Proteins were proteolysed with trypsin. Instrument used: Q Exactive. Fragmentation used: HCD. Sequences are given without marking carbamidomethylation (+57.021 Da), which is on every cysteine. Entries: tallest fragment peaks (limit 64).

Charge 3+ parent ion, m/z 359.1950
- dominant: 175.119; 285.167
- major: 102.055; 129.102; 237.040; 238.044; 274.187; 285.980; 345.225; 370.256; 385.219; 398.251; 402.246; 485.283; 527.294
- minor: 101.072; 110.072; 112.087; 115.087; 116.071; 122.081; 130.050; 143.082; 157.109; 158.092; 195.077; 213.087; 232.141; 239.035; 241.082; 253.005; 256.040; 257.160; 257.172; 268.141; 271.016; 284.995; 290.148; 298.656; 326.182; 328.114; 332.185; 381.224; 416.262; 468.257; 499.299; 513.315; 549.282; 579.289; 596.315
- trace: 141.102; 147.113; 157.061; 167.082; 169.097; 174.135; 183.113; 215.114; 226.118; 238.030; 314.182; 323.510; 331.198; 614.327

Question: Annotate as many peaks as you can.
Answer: 101.072 is Q immonium | 102.055 is E immonium | 112.087 is R-NH3 immonium | 157.109 is y1-H2O | 158.092 is y1-NH3 | 175.119 is y1 | 257.160 is y2-NH3 | 257.172 is a2 | 268.141 is b2-NH3 | 274.187 is y2 | 285.167 is b2 | 370.256 is a3 | 381.224 is b3-NH3 | 385.219 is y3-NH3 | 398.251 is b3 | 402.246 is y3 | 485.283 is y4-CH4SO | 499.299 is a4 | 527.294 is b4 | 549.282 is y4 | 614.327 is y5-CH4SO

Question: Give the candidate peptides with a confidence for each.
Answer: RQLEM[+15.9949]QVR - 0.99

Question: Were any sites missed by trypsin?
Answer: n = 1; after R1.

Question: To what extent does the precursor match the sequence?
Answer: The calculated value is m/z 359.1941, and the resulting error is +2.6 ppm.

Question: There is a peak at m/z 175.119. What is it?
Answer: At m/z 175.119 the ion is y1, which denotes the last residue (R), charge 1+.

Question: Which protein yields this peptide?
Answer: Paramyosin (A0A1I8JI03), residues 1810 to 1817; number of other genes with the same peptide: 3.